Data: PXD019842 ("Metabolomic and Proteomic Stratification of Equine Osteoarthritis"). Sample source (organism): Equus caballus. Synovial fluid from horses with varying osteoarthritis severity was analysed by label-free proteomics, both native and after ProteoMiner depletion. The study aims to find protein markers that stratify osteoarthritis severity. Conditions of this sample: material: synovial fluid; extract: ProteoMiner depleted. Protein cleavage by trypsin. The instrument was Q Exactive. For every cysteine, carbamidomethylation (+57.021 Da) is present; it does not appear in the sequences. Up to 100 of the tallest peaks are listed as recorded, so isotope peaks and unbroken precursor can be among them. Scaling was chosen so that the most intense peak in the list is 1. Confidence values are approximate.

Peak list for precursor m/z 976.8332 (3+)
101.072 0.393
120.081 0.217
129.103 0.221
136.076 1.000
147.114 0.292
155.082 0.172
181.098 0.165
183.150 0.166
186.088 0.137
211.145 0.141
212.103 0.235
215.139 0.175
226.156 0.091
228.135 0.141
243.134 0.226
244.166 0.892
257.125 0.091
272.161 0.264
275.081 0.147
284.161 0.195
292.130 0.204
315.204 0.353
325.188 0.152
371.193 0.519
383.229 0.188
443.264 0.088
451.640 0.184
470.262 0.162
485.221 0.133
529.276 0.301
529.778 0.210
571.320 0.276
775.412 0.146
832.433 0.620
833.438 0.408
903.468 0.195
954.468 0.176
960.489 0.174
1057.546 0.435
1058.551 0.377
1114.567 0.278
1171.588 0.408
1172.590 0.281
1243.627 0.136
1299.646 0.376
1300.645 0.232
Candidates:
#1 LEQVCNPIITGLYQGAGGPGAGGFGAQAPK | near certain, 99%
Molecular formula: C129H202N36O40S
Intensity explained: 93%
Bonds covered: 17 of 29
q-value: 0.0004
Organism: Equus caballus
Termini: one end was not made by the enzyme
Order taken from the database: L1-E2, C5-I8, I9-Q14, G15-A16, G23-F24, G25-A26
Annotated peaks:
ion	m/z
imm(Q)	101.072
imm(F)	120.081
y1-H2O	129.103
imm(Y)	136.076
y1	147.114
int(GP)	155.082
int(PI-CO)	183.150
int(QG)	186.088
int(PI)	211.145
int(NP)	212.103
a2	215.139
y2-H2O	226.156
int(QV)	228.135
b2	243.134
y2	244.166
int(QGA)	257.125
int(ITG)	272.161
int(CN)	275.081
int(YQ)	292.130
y3	315.204
int(NPI)	325.188
b3	371.193
y4	443.264
b4	470.262
int(CNPI)	485.221
y12++	529.276
y12++ isotope	529.778
y6	571.320
y8	775.412
y9	832.433
y9 isotope	833.438
y10	903.468
b8	954.468
y11	960.489
y12	1057.546
y12 isotope	1058.551
y13	1114.567
y14	1171.588
y14 isotope	1172.590
y16	1299.646
y16 isotope	1300.645